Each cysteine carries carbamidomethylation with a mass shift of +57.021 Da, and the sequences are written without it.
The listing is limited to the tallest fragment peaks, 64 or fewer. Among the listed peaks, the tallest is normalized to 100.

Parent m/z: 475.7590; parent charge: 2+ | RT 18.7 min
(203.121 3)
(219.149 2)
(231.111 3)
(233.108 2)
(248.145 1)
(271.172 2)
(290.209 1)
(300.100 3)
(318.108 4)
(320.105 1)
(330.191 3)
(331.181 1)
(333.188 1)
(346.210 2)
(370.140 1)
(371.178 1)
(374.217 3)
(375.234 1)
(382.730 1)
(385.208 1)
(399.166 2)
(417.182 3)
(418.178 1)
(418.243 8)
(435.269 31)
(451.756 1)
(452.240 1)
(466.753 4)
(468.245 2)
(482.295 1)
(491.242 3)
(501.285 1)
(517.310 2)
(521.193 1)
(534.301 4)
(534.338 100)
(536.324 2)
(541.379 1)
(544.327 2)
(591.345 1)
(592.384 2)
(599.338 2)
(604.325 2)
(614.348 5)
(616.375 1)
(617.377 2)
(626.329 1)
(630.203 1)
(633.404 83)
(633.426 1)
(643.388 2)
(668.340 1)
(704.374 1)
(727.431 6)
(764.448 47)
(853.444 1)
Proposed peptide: GEMVVFLR - 99%
Chemical formula: C43H71N11O11S
Precursor error: -2.2 ppm
Protein's organism: Saccharomyces cerevisiae
Measured neutral mass: 949.503 Da
Order not fixed by the main ion series: G1-E2, F6-R8
Fragment assignments: y2-17 271.172, b3-18 300.100, b3 318.108, int(VVF) 346.210, y6-17^2+ 374.217, y6^2+ 382.730, b4-18 399.166, b4 417.182, y3-17 418.243, y3 435.269, precursor-18^2+ 466.753, y4-17 517.310, y4 534.338, y5-17 616.375, y5 633.404, y6 764.448

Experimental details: The sample was obtained from Saccharomyces cerevisiae. Sample details: strain: BY4741; material: isolated vacuoles; genotype: vps35 deletion; time: stationary phase. The sample was digested using trypsin. Instrument | timsTOF Pro.